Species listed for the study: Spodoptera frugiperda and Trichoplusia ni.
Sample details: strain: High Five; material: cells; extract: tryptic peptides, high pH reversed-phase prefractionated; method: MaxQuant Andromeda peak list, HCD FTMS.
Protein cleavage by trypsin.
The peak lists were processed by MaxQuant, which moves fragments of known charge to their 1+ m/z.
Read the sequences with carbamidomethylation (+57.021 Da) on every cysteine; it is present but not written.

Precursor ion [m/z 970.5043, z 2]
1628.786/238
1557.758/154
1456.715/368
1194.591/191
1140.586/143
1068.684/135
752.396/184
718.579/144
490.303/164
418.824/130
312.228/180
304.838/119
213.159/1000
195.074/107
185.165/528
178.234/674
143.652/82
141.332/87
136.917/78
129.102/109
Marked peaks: y4+ = 490.30, y6+ +FD = 752.40, y10+ = 1194.59, y12+ +N(deam)F = 1456.72, y13+ +T = 1557.76, y14+ +A = 1628.79, b2+ +VL = 213.16, b3+ +V = 312.23, y1-H2O+ = 129.10, a2+ = 185.17
Candidate peptides:
1. VLVATN(deam)FDEVVFDTNKK (prob. 85%)
Formula: C88H138N20O29; Calculated monoisotopic mass: 1938.9939 Da; Mass error: +0.1 ppm; Protein: Protein disulfide-isomerase (LOC113501048, A0A7E5WAY7); Protein positions: 369-385; Species: Trichoplusia ni